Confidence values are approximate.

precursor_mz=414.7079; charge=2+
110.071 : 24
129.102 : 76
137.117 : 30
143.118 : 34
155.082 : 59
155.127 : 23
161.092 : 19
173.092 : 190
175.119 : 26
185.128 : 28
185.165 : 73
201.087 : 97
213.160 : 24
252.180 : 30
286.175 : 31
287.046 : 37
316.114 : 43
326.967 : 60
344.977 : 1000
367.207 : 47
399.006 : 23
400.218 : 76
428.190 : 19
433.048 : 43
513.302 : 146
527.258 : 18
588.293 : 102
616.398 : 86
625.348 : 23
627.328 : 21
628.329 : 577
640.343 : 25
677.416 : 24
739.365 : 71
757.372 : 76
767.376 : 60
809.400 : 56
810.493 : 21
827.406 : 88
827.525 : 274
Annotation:
185.128,y1 +R(+10)
286.175,y2 +T
400.218,y3 +N
513.302,y4 +L
628.329,y5 +D
757.372,y6 +E
201.087,b2 +AE
316.114,b3 +D
739.365,y6-18
173.092,a2
Candidate peptides:
* AEDLNTR(+10): very high
Modified residues: a heavy SILAC label on R7 | Monoisotopic mass: 827.4013 Da | Mass error: -0.0 ppm | Share of listed intensity explained: 35% | Cleavages seen: 6 of 6 | Neutral mass: 827.401 Da | Order taken from the database: none

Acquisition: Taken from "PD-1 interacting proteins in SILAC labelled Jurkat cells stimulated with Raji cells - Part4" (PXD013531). The sample under study is from Homo sapiens. Sample conditions: strain: Jurkat T cells with heavy-labelled Raji B cells; material: PD-1-OST affinity-purified complexes from cell lysate; extract: Strep-Tactin affinity purification. enzyme=trypsin. Tandem mass spectra were obtained on Orbitrap Fusion Lumos. Where isotope peaks gave a fragment's charge, it was converted to its singly charged m/z.